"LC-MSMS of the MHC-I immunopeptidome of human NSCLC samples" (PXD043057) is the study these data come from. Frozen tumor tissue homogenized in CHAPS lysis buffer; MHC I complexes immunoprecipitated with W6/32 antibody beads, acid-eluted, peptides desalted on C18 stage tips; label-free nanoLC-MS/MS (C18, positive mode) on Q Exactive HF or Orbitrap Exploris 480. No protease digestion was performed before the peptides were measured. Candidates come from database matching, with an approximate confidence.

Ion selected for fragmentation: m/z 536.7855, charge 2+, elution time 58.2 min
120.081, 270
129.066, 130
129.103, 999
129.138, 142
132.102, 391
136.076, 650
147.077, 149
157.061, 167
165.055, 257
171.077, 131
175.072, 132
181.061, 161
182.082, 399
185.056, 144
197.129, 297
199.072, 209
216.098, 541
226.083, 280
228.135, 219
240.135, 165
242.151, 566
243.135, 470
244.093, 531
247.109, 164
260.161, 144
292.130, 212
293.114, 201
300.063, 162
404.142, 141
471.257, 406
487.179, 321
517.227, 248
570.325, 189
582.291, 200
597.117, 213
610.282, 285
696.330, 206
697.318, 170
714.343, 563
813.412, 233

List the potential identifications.
NENEKVVQL 99%

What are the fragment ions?
132.102 y1, 260.161 y2, 244.093 b2, 487.179 b4, 714.343 b6, 813.412 b7, 242.151 y2-H2O, 243.135 y2-NH3, 226.083 b2-H2O, 696.330 b6-H2O, 697.318 b6-NH3, 216.098 a2, 471.257 int NEKV

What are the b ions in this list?
b2, b4, b6 and b7.

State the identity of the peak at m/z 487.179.
m/z 487.179 corresponds to b4, i.e. the first 4 residues (NENE), charge 1+.